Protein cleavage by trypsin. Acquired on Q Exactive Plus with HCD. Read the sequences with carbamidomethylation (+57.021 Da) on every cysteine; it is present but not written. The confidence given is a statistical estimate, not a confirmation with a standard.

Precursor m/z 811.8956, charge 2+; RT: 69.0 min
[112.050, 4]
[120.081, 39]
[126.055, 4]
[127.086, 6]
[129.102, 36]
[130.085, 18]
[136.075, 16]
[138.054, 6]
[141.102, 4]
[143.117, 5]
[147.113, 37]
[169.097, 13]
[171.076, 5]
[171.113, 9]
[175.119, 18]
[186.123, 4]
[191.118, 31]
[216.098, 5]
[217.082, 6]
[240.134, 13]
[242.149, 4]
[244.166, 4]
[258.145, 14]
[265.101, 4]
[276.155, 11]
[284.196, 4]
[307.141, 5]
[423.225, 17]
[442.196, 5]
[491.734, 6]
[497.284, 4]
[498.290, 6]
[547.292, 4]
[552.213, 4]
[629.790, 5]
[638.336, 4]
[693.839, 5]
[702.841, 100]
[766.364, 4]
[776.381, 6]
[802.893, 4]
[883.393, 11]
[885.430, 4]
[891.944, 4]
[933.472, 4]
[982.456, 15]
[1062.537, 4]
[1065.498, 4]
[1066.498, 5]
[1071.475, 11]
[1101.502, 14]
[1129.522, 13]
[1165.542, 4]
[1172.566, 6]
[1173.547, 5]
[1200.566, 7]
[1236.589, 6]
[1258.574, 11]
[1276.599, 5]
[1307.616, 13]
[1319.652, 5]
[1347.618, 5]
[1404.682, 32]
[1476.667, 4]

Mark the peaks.
147.113 = y1, 276.155 = y2, 423.225 = y3, 766.364 = y6, 1165.542 = y9, 1236.589 = y10, 1307.616 = y11, 1404.682 = y12, 702.841 = y12^2, 776.381 = y13^2, 1101.502 = b10, 1200.566 = b11, 1347.618 = b12, 1476.667 = b13, 129.102 = y1-18, 130.085 = y1-17, 258.145 = y2-18, 693.839 = y12-18^2, 191.118 = a2, 1172.566 = a11, 802.893 = precursor-18^2, 141.102 = internal-PA-28, 169.097 = internal-PA, 240.134 = internal-PAA, 120.081 = immonium F

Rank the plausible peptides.
AFPAANERDEVFEK [secure, 99%]

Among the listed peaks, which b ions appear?
b10, b11, b12 and b13.

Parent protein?
Protein piccolo (Pclo, Q9QYX7), residues 1865 to 1878.

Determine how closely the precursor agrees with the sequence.
The calculated m/z comes out at 811.8941, for an error of +1.9 ppm.

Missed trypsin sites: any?
1: after R8.